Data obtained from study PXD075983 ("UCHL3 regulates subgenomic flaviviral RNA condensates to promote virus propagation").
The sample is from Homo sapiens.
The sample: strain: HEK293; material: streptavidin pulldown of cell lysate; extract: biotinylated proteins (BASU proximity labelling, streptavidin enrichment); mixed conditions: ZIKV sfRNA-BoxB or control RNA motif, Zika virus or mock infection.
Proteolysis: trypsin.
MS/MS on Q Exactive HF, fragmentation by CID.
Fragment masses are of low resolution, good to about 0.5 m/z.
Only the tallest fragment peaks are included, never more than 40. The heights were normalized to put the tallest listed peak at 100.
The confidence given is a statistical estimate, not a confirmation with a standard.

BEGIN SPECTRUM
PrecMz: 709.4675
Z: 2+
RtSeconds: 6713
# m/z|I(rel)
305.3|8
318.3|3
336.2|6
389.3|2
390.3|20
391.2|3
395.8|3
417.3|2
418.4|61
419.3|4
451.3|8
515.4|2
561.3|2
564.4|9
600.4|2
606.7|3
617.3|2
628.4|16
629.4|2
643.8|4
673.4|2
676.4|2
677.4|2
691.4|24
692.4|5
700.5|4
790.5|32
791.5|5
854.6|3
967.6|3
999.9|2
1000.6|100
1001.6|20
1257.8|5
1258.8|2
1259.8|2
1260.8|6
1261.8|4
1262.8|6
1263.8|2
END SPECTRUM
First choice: [+304.2071]-IPLPELK[+304.2071] - 60%; or [+304.2071]-IPLPEIK[+304.2071] - 30%
These differ only by I and L, which have the same mass.
Neutral mass: 1416.920 Da
What each peak is, taking the likeliest candidate:
y1: 451.3
y2: 564.4
y4: 790.5
y4^2: 395.8
y6: 1000.6
b1: 418.4
b2: 515.4
b3: 628.4
b5: 854.6
b6: 967.6
y3-NH3: 676.4
a1: 390.3
a3: 600.4
p-H2O^2: 700.5
b1 13C: 419.3
b3 13C: 629.4
y4 13C: 791.5
y6 13C: 1001.6